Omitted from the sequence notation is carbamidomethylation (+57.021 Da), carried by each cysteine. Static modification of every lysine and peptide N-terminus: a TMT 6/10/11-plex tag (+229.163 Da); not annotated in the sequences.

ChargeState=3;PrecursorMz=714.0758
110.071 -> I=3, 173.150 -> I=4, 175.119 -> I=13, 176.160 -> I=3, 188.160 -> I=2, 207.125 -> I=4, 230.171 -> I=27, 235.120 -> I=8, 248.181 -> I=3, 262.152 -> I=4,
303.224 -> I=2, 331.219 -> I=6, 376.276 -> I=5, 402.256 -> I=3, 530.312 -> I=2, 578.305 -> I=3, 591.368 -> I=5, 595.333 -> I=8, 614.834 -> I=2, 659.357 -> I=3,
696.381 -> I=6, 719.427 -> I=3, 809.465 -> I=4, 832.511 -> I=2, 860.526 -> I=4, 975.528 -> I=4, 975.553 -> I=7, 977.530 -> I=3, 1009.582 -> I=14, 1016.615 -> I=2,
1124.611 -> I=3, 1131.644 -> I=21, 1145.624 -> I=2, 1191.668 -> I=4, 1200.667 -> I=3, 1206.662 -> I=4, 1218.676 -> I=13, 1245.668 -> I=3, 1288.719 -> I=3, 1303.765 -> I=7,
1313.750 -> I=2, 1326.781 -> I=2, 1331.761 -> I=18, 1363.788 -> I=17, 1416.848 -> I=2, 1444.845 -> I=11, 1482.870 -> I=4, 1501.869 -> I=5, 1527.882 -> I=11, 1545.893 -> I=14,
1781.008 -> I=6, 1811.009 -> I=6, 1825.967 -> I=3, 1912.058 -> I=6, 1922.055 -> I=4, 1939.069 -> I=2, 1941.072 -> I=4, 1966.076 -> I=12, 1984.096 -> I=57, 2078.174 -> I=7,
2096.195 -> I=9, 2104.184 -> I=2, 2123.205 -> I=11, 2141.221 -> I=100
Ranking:
* TAQEKDSLITPHVSR | 0.99
Mods: only the fixed ones; Formula: C87[13C]8H160N24[15N]2O29; Calculated monoisotopic mass: 2139.2054 Da; Error: +0.1 ppm; Explained intensity: 38%; Bonds covered: 12 of 14; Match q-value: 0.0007; Measured neutral mass: 2139.206 Da
Annotation: 175.119 -> y1, 262.152 -> y2, 595.333 -> y5, 696.381 -> y6, 809.465 -> y7, 1009.582 -> y9, 1124.611 -> y10, 331.219 -> b1, 402.256 -> b2, 530.312 -> b3, 659.357 -> b4, 1016.615 -> b5, 1131.644 -> b6, 1218.676 -> b7, 1331.761 -> b8, 1444.845 -> b9, 1545.893 -> b10, 578.305 -> y5-17, 1200.667 -> b7-18, 1313.750 -> b8-18, 1527.882 -> b10-18, 303.224 -> a1, 1303.765 -> a8, 1416.848 -> a9, 110.071 -> Imm-H, 230.171 -> whole tag

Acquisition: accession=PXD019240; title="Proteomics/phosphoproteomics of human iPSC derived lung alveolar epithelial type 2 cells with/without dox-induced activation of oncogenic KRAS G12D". Sample: Homo sapiens. The sample: strain: iPSC line with NKX2-1 GFP and SFTPC tdTomato reporters; material: iPSC-derived alveolar epithelial type 2 cells; genotype: doxycycline-inducible KRAS G12D in AAVS1; extract: whole proteome; tmt mix: doxycycline vs vehicle. The proteins had been digested by trypsin. Measurements were performed with Q Exactive HF-X as the instrument. Fragment m/z values are singly charged equivalents where a charge could be assigned, and as recorded otherwise.